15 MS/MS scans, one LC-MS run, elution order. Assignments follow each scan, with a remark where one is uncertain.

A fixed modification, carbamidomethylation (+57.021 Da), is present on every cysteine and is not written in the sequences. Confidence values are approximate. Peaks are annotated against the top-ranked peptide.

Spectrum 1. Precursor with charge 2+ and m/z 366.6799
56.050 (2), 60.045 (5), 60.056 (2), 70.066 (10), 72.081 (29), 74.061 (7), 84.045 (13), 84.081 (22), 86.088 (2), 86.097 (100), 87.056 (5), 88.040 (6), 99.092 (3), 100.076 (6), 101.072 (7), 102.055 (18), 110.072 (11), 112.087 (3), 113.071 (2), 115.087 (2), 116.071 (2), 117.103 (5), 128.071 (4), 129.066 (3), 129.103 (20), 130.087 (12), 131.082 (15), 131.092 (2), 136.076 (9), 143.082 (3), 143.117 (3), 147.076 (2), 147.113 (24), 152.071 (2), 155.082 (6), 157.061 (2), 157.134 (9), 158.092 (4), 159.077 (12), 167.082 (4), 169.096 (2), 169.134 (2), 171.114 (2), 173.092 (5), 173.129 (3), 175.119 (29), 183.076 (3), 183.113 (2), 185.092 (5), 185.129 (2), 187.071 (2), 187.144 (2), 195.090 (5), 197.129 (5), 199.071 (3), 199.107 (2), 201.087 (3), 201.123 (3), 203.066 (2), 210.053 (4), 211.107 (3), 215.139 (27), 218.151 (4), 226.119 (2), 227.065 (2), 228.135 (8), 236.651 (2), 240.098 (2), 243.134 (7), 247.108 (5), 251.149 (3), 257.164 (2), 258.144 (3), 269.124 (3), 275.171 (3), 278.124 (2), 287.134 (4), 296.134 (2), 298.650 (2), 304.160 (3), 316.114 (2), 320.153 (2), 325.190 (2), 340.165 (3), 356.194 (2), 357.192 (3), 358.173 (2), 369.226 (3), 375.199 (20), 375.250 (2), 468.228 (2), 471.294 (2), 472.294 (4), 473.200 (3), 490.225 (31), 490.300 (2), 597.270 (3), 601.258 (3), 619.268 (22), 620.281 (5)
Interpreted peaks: no ion series assigned
Possible peptides: unidentified

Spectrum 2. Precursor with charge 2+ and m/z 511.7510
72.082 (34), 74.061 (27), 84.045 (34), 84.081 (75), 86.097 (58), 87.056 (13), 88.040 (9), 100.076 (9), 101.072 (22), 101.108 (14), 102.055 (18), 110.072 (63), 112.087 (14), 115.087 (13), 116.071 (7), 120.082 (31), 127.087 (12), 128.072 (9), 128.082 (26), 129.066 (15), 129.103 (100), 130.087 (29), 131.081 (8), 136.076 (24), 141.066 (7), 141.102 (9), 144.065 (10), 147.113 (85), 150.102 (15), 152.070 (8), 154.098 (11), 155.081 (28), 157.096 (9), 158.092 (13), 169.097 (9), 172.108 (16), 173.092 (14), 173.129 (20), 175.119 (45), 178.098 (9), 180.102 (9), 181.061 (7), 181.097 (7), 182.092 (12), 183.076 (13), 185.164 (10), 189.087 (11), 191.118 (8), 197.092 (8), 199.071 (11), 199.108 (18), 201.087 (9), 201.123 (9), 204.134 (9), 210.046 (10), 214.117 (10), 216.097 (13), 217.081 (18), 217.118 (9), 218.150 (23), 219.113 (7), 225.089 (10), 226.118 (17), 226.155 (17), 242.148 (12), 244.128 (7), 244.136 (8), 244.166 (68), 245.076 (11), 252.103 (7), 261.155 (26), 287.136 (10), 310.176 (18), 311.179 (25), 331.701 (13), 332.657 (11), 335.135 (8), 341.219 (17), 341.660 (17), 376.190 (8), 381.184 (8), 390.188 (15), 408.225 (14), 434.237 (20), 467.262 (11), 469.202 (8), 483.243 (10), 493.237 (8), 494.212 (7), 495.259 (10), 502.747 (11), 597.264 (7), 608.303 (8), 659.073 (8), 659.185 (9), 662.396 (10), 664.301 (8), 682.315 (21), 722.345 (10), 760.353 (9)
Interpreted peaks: [(147.113, "y1 +K"), (261.155, "y2 +N"), (408.225, "y3 +F"), (608.303, "y5 +AE"), (722.345, "y6 +N"), (129.103, "y1-H2O"), (130.087, "y1-NH3"), (244.128, "y2-NH3"), (182.092, "b2-H2O"), (183.076, "b2-NH3"), (469.202, "b5-NH3"), (597.264, "b6-H2O"), (101.072, "a1"), (172.108, "a2"), (502.747, "p-H2O++"), (74.061, "imm(T)"), (84.045, "imm(E-H2O)"), (84.081, "imm(K-NH3)"), (87.056, "imm(N)"), (101.108, "imm(K)"), (102.055, "imm(E)"), (120.082, "imm(F)")]
Possible peptides: {"QATNAEFNK": 0.90}
Mass error: +4.5 ppm; Taxon: Caenorhabditis elegans

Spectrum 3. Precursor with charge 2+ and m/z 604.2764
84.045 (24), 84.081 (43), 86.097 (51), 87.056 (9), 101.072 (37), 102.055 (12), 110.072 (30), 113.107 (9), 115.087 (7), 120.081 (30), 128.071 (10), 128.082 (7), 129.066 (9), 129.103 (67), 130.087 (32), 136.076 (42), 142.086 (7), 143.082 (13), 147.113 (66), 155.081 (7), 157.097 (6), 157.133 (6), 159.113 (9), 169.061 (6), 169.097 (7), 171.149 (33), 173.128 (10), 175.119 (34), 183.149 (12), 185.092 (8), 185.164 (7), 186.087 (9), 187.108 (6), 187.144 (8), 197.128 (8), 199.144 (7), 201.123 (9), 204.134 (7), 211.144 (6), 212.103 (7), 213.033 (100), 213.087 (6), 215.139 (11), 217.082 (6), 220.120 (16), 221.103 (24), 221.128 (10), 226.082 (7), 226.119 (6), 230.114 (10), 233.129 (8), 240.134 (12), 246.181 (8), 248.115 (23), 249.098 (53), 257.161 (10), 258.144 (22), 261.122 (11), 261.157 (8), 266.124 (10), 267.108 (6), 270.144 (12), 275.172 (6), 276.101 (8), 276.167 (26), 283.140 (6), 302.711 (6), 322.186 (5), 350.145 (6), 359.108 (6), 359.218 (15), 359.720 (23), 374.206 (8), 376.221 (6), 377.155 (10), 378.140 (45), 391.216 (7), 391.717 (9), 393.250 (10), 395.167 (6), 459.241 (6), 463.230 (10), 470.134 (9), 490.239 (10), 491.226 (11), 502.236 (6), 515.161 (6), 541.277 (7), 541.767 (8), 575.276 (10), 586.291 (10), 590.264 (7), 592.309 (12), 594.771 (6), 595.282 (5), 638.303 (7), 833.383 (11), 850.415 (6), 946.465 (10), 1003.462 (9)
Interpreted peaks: no ion series assigned
Possible peptides: no peptide assigned

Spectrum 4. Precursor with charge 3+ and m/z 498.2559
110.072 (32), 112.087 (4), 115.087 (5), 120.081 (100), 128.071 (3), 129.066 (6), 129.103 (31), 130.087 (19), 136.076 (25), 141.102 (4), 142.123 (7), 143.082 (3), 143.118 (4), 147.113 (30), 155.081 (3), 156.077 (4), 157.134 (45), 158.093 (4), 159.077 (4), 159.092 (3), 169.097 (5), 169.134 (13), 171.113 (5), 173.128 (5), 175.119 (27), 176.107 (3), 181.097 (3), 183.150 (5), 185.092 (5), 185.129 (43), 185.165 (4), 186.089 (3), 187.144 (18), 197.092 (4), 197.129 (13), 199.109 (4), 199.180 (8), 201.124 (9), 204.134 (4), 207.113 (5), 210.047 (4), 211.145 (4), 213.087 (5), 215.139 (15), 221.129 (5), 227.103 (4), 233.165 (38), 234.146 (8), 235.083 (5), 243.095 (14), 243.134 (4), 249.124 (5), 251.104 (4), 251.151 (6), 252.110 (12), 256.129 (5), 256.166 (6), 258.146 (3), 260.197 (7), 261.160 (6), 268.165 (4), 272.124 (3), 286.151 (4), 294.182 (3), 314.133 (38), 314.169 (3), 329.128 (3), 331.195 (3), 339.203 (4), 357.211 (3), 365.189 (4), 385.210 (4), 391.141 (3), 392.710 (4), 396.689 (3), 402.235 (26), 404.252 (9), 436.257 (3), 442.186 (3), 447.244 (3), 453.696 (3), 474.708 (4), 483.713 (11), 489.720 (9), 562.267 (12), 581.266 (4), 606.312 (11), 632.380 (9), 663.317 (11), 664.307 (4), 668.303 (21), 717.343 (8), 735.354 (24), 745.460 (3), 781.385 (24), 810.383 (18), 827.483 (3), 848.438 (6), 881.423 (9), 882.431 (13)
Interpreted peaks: no ion series assigned
Possible peptides: not identified

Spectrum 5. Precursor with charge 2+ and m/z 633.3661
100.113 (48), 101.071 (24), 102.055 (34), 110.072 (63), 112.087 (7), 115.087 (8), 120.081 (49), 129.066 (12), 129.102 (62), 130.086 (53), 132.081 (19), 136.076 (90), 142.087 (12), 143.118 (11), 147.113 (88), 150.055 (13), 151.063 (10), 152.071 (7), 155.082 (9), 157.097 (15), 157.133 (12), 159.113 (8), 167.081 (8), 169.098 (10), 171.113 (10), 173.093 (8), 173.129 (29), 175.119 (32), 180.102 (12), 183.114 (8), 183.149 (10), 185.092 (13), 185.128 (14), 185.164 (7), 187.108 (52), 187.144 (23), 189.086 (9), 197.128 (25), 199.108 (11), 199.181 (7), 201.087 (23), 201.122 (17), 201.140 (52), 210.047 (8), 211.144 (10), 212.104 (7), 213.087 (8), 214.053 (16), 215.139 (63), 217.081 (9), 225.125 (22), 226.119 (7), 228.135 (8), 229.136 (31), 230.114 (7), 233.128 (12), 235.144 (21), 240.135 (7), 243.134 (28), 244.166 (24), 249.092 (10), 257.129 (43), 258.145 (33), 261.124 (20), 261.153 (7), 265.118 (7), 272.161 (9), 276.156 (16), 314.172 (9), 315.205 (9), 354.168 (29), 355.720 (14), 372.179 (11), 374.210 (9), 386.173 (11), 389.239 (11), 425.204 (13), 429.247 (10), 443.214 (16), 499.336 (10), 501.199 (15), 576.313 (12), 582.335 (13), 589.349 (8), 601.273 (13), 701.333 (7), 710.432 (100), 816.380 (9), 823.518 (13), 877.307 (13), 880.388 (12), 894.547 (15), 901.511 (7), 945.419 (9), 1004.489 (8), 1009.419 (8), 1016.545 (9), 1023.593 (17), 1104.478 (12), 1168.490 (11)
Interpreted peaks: [(147.113, "y1 +K"), (499.336, "y4 +PVR"), (710.432, "y6 +PN"), (355.720, "y6++"), (823.518, "y7 +L"), (894.547, "y8 +A"), (1023.593, "y9 +E"), (243.134, "b2 +EI"), (372.179, "b3 +E"), (443.214, "b4 +A"), (129.102, "y1-H2O"), (130.086, "y1-NH3"), (225.125, "b2-H2O"), (354.168, "b3-H2O"), (425.204, "b4-H2O"), (102.055, "a1"), (215.139, "a2"), (314.172, "int(IEA)"), (112.087, "imm(R-NH3)")]
Possible peptides: {"EIEALPNPVRK": 0.95}
Mass error: +2.9 ppm; Taxon: Caenorhabditis elegans

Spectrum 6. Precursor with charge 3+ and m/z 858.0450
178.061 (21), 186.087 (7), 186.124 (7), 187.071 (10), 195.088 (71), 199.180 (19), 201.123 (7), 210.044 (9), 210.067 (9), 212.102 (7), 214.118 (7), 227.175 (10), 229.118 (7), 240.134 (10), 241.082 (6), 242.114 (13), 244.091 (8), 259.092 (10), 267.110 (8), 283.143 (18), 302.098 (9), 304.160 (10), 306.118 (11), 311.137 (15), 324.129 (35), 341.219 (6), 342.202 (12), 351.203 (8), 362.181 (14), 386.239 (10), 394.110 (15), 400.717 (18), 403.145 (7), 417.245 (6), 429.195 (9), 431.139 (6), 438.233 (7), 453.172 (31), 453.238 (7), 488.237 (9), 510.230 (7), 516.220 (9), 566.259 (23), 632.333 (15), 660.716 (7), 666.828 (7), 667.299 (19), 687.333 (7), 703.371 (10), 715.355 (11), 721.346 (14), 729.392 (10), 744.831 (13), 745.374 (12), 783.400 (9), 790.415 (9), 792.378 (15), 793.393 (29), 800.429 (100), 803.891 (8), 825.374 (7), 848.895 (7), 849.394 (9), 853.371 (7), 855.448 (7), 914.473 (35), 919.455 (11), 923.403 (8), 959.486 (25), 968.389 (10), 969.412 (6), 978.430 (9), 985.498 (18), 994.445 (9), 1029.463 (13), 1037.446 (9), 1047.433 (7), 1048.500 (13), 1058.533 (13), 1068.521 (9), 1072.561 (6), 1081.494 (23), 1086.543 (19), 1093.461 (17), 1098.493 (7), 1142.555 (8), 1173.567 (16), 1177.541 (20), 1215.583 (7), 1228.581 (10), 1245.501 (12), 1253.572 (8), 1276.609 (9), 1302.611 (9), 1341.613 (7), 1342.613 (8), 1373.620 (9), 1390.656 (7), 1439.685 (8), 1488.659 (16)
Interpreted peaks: [(304.160, "y2 +ER"), (417.245, "y3 +L"), (632.333, "y5 +TN"), (703.371, "y6 +A"), (800.429, "y7 +P"), (400.717, "y7++"), (914.473, "y8 +N"), (985.498, "y9 +A"), (1086.543, "y10 +T"), (1215.583, "y11 +E"), (1302.611, "y12 +S"), (969.412, "y18++"), (186.087, "b3 +GAG"), (783.400, "y7-NH3"), (429.195, "b6-H2O"), (516.220, "b7-H2O")]
Possible peptides: {"GAGGFGSTGESTM[+15.9949]NSETANPATNLER": 0.90}
Mass error: -0.5 ppm; Taxon: Caenorhabditis elegans

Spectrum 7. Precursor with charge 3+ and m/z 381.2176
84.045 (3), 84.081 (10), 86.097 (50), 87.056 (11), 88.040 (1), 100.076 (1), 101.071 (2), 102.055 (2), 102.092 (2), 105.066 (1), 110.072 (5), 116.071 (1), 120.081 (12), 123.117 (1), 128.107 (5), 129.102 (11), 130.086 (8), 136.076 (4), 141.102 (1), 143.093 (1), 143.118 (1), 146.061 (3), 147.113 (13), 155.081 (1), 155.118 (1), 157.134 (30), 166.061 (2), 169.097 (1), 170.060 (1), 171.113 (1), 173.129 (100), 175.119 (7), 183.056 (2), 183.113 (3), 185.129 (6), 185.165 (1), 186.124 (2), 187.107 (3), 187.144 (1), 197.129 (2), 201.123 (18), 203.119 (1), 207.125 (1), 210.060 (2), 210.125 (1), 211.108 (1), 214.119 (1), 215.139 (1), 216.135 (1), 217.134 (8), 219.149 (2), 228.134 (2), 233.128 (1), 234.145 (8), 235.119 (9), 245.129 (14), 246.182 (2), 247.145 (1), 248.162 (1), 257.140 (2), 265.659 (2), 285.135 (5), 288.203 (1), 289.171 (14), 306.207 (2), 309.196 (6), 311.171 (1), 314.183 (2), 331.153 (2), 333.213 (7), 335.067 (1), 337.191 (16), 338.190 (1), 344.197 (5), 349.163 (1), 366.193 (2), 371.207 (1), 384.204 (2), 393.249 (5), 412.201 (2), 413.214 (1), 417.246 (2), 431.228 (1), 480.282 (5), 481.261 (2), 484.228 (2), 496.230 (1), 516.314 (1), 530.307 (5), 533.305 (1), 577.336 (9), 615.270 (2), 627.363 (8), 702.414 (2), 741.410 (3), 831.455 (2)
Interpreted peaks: no ion series assigned
Possible peptides: unidentified

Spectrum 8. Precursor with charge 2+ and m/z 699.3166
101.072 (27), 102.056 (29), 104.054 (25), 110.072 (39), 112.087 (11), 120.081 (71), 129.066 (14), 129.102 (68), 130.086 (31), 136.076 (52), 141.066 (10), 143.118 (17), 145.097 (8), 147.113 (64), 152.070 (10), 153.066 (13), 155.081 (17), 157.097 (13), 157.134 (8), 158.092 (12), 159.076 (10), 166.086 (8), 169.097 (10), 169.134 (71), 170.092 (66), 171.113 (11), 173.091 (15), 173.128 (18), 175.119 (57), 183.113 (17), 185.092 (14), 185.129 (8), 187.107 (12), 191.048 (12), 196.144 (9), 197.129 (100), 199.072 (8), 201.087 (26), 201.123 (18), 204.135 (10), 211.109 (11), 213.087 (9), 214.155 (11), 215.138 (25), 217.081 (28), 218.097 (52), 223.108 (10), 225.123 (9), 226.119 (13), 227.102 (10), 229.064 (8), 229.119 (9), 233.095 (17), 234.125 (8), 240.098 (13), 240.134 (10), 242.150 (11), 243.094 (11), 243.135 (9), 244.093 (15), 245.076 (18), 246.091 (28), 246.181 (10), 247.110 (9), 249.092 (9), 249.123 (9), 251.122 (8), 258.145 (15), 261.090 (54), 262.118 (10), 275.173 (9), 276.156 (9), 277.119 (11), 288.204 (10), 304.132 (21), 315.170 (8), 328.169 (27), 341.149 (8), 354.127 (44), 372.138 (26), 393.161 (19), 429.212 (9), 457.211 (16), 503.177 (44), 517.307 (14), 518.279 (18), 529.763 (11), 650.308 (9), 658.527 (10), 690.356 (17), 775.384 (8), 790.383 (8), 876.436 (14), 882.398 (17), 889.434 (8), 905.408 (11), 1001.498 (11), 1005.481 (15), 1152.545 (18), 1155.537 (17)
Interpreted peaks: [(147.113, "y1 +K"), (276.156, "y2 +E"), (518.279, "y4 +LE"), (775.384, "y6 +EQ"), (876.436, "y7 +T"), (1005.481, "y8 +E"), (1152.545, "y9 +F"), (246.091, "b2 +NM"), (393.161, "b3 +F"), (129.102, "y1-H2O"), (130.086, "y1-NH3"), (258.145, "y2-H2O"), (229.064, "b2-NH3"), (218.097, "a2"), (101.072, "imm(Q)"), (102.056, "imm(E)"), (104.054, "imm(M)"), (120.081, "imm(F)")]
Possible peptides: {"NMFETEQLEEK": 0.95}
Mass error: +0.4 ppm; Taxon: Caenorhabditis elegans

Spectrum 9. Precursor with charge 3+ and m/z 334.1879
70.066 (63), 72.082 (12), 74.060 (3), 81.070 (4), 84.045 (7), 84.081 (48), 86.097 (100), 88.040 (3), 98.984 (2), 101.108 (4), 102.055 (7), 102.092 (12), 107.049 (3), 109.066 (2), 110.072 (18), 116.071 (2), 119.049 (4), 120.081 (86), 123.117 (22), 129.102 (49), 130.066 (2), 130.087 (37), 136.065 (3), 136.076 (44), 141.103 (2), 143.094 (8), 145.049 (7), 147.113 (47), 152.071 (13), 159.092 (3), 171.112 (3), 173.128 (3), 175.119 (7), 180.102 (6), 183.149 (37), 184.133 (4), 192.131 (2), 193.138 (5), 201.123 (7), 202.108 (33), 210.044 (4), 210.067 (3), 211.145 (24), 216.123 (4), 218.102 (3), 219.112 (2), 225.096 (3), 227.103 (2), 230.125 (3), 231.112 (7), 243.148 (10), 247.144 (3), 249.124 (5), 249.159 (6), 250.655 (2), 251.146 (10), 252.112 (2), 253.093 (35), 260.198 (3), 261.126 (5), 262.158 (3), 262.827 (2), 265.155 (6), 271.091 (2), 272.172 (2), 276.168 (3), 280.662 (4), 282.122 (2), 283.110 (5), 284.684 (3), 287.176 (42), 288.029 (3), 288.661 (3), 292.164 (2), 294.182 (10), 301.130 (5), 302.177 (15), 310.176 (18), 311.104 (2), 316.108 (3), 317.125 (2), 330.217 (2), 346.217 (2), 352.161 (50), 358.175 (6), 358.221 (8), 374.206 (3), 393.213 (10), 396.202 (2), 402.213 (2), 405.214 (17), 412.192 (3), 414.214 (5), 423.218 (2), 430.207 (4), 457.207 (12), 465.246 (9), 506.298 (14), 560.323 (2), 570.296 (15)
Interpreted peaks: [(147.113, "y1 +K"), (74.060, "y1++"), (294.182, "y2 +F"), (423.218, "y3 +E"), (253.093, "b2 +DH"), (352.161, "b3 +V"), (465.246, "b4 +L"), (129.102, "y1-H2O"), (130.087, "y1-NH3"), (276.168, "y2-H2O"), (405.214, "y3-H2O"), (560.323, "b5-H2O"), (280.662, "b5-H2O++"), (88.040, "a1"), (225.096, "a2"), (72.082, "imm(V)"), (84.045, "imm(E-H2O)"), (84.081, "imm(K-NH3)"), (86.097, "imm(L/I)"), (101.108, "imm(K)"), (102.055, "imm(E)"), (110.072, "imm(H)"), (120.081, "imm(F)")]
Possible peptides: {"DHVLIEFK": 0.60}

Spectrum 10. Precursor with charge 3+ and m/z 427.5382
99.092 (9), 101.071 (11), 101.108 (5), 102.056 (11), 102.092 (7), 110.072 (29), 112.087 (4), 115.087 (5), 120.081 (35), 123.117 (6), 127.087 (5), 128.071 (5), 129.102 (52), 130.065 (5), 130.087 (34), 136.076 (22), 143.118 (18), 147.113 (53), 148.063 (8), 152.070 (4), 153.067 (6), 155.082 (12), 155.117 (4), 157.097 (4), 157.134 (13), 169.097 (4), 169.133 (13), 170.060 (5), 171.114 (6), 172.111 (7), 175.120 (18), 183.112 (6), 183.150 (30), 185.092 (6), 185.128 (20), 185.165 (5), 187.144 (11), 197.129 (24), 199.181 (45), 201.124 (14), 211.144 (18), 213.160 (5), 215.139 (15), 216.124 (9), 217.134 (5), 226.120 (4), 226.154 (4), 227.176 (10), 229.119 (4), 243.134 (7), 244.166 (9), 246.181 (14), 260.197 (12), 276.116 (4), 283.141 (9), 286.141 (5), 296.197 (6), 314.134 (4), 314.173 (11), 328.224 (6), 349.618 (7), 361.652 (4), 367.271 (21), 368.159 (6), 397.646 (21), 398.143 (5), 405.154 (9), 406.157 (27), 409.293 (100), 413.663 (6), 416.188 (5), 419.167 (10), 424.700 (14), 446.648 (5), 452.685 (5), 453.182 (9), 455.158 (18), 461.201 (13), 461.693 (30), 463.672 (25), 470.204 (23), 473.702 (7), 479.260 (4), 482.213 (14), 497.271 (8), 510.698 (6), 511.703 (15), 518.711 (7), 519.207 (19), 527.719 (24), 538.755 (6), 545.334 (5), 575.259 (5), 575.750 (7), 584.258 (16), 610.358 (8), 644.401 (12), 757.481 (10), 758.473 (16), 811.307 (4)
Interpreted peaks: no ion series assigned
Possible peptides: unidentified

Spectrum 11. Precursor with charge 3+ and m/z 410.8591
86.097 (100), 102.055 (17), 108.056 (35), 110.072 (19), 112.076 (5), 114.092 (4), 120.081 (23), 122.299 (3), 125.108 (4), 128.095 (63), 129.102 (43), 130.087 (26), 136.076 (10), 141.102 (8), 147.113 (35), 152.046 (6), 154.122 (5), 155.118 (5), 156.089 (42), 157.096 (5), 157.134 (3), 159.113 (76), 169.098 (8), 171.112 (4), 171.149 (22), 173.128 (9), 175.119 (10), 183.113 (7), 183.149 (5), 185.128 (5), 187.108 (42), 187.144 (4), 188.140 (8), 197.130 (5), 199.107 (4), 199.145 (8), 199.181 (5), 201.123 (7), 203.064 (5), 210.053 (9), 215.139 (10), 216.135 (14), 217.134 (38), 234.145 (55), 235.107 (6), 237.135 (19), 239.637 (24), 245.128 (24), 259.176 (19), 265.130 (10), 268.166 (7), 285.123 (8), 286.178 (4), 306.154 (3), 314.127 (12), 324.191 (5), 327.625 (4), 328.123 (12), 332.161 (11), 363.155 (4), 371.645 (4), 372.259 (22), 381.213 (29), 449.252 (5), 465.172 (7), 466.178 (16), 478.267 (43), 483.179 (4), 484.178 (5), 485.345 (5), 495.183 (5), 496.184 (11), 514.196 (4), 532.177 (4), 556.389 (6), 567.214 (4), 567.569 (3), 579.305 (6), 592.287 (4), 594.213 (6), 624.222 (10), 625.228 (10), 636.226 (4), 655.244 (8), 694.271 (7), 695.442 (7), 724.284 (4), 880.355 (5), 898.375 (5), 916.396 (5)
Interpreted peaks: no ion series assigned
Possible peptides: no confident match

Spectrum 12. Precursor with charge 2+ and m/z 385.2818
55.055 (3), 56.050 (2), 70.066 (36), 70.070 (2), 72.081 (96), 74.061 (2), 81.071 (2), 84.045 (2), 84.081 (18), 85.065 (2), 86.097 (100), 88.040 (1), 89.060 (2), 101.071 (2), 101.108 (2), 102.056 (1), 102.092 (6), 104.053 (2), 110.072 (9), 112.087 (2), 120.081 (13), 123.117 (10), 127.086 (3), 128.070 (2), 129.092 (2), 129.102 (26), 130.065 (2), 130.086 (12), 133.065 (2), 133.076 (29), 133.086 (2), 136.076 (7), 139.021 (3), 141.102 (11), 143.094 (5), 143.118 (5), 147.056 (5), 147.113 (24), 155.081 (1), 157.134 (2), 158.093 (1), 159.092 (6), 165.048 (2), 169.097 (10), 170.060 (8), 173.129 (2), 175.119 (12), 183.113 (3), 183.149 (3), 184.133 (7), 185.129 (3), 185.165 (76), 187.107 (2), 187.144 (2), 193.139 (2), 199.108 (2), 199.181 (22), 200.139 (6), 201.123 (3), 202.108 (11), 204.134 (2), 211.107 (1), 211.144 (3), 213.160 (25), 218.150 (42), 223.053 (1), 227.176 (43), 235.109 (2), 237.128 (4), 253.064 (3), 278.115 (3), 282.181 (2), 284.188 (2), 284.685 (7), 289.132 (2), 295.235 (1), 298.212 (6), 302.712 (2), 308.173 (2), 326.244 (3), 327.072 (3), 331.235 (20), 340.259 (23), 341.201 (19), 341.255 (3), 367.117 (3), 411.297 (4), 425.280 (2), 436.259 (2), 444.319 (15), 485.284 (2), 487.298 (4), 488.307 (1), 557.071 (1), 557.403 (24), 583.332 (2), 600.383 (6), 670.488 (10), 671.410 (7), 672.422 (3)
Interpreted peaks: [(147.113, "y1 +K"), (218.150, "y2 +A"), (331.235, "y3 +I"), (444.319, "y4 +L"), (557.403, "y5 +L"), (670.488, "y6 +L"), (213.160, "b2 +VL"), (326.244, "b3 +L"), (129.102, "y1-H2O"), (130.086, "y1-NH3"), (200.139, "y2-H2O"), (201.123, "y2-NH3"), (185.165, "a2"), (157.134, "int(IA-CO)"), (185.129, "int(IA)"), (199.181, "int(LL-CO)"), (227.176, "int(LL)"), (298.212, "int(LIA)"), (340.259, "int(LLL)"), (411.297, "int(LLIA)"), (72.081, "imm(V)"), (84.081, "imm(K-NH3)"), (86.097, "imm(L/I)"), (101.108, "imm(K)")]
Possible peptides: {"VLLLIAK": 0.90}
Mass error: +2.3 ppm

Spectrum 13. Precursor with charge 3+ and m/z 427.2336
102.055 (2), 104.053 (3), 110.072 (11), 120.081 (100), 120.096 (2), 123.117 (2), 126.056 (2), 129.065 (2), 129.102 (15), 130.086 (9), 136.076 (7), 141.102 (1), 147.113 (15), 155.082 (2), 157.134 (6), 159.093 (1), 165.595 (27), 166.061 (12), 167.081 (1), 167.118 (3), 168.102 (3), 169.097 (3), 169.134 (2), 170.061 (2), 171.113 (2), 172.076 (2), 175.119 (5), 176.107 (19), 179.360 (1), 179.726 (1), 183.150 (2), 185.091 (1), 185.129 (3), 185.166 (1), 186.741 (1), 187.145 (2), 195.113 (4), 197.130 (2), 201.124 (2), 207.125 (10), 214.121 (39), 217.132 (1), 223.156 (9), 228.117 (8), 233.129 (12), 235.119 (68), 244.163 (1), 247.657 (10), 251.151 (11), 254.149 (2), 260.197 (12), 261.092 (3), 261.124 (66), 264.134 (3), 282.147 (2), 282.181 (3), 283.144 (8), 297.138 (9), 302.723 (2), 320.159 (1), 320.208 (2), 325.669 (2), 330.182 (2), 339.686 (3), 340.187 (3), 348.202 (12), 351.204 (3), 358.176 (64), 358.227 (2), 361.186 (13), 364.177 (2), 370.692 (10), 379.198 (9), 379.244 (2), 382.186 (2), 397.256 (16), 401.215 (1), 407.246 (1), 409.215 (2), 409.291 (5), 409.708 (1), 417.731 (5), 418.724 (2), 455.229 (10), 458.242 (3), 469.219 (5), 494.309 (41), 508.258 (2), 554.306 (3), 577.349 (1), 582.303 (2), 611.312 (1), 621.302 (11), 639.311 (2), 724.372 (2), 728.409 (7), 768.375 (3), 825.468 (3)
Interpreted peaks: no ion series assigned
Possible peptides: unidentified

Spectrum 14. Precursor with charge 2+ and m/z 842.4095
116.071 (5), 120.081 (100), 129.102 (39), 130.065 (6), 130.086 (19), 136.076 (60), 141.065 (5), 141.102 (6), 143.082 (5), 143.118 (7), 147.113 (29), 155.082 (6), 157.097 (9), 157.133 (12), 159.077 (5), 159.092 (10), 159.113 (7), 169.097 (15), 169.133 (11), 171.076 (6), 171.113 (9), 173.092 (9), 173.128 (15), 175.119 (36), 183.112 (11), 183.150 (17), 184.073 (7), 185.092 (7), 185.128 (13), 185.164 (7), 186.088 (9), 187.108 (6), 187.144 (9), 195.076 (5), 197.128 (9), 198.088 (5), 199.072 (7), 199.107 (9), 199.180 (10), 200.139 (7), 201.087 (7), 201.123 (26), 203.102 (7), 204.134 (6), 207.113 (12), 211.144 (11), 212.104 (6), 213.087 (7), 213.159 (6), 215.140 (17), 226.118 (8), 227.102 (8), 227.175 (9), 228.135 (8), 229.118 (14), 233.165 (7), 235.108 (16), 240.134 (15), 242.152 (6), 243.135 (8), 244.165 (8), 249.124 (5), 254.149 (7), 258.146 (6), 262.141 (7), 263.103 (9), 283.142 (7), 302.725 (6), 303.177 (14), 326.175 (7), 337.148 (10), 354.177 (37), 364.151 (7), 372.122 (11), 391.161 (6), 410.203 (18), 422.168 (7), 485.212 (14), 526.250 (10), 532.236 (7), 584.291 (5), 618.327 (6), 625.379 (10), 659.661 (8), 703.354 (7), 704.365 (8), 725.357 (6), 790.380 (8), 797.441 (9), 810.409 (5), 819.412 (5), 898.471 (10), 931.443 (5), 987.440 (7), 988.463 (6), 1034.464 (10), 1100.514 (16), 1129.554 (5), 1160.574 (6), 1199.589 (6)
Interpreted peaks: no ion series assigned
Possible peptides: unassigned

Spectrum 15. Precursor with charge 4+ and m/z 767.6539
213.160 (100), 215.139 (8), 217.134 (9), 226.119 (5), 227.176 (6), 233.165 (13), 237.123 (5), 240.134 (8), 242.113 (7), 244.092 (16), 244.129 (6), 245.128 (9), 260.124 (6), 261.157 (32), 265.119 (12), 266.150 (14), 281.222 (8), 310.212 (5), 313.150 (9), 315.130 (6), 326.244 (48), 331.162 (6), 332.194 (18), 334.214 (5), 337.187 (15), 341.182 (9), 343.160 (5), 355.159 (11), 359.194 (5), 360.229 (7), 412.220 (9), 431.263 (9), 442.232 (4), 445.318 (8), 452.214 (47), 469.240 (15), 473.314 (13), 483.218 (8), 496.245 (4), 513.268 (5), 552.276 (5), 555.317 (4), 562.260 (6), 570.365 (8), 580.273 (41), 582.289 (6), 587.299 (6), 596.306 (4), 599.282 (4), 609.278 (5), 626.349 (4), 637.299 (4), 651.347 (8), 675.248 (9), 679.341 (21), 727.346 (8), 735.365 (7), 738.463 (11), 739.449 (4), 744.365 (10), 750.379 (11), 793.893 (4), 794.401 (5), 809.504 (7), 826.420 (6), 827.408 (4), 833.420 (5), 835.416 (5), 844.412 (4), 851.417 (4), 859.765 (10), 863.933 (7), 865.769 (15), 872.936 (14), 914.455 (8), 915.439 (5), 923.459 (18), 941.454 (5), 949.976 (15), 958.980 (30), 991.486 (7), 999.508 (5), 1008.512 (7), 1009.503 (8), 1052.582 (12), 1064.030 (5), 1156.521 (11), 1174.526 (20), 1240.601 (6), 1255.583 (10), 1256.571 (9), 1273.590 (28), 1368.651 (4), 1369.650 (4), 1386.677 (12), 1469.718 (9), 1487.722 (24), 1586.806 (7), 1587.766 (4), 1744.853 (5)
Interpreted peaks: no ion series assigned
Possible peptides: no confident match

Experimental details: Organisms in this study: Caenorhabditis elegans and Homo sapiens. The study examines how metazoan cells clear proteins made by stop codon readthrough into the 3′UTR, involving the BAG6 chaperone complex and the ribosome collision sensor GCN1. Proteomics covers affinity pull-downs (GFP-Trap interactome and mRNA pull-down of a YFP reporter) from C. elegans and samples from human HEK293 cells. The proteins underwent trypsin digestion. For these measurements the instrument was Q Exactive HF and fragmentation was done by HCD.